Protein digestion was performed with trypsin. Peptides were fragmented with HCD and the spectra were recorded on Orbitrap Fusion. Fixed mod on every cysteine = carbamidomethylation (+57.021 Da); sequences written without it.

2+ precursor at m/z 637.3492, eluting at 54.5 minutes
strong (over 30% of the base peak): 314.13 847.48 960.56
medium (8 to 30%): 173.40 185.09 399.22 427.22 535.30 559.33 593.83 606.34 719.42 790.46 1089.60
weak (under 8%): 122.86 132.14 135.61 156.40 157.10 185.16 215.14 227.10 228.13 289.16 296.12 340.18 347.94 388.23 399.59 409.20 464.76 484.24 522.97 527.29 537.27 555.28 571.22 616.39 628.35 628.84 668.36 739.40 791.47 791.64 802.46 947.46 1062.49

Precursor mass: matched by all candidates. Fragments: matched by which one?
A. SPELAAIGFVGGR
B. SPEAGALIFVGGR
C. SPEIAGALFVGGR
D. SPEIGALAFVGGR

The answer is SPEIGALAFVGGR, option D. b and y ions matched to peaks: 11 for A, 9 for B, 13 for C and 17 for D.

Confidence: 99%
Peak annotations:
847.48 y9
314.13 b3
960.56 y10
606.34 y6
719.42 y7
1089.60 y11
593.83 y12++
790.46 y8
427.22 b4
399.22 a4
535.30 y5
185.09 b2
555.28 b6
157.10 a2
289.16 y3
388.23 y4
227.10 internal PE
296.12 b3-H2O
668.36 b7
739.40 b8
527.29 a6
628.35 precursor-H2O++
340.18 internal PEI
628.84 precursor-NH3++
484.24 b5
409.20 b4-H2O